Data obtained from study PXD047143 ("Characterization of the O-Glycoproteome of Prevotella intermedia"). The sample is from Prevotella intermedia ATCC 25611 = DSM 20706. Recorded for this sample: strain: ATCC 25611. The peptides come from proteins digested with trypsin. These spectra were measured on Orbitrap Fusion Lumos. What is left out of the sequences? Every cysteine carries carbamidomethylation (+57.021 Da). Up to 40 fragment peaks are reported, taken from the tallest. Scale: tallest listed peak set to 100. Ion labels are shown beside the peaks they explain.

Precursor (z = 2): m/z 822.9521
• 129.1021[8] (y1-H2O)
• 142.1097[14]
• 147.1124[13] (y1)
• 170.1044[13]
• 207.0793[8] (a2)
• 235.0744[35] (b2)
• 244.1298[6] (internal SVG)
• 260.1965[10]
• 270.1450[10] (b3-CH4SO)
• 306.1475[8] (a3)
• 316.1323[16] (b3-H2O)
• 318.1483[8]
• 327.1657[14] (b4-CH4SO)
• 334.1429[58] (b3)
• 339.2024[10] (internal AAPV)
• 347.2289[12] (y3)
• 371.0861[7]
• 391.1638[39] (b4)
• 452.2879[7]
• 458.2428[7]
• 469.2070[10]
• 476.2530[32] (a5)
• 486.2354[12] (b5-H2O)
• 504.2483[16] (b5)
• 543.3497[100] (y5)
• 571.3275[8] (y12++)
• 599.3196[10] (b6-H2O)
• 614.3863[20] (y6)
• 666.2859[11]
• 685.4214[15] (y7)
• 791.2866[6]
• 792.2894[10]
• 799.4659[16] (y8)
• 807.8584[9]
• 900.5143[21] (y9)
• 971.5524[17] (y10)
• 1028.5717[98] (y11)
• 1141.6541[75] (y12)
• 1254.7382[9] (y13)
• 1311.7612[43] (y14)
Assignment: M[+15.9949]SVGILGATNAAPVTVK, probability 99%
PTMs: oxidation on M1; Elemental formula: C71H125N19O23S; Calculated monoisotopic mass: 1643.8916 Da; Precursor mass error: -1.2 ppm; Matched intensity: 87%; Backbone bonds with an ion: 13 of 16; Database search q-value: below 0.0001; Neutral mass: 1643.890 Da; Residues whose order the peaks leave open: M1-S2, P13-V14, T15-V16